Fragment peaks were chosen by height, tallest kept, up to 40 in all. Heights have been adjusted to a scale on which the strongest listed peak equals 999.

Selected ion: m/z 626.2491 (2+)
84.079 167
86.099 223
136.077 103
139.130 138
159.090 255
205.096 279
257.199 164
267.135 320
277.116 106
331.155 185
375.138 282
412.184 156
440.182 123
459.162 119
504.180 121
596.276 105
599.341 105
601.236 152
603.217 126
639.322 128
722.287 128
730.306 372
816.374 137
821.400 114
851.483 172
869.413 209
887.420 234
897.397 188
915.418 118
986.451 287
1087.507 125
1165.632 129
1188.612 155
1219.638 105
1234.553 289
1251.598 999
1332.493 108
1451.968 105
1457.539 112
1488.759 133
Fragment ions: 730.306 y6, 205.096 y1, 159.090 W immonium, 601.236 b6-H2O, 504.180 b5-H2O
Candidates, best first: {"SEM[Oxidation]GTPQGENW": "tentative"}
Precursor neutral mass: 1250.484 Da

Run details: This one is from Homo sapiens. The sample: strain: LCL 721.220; material: B-lymphoblast cell line; genotype: HLA-B*44:02 with tapasin; extract: MHC class I immunoaffinity purified peptides, acid eluted; fraction: 2. The spectra come from peptides that were not subjected to protease digestion. These spectra were measured on TripleTOF 5600.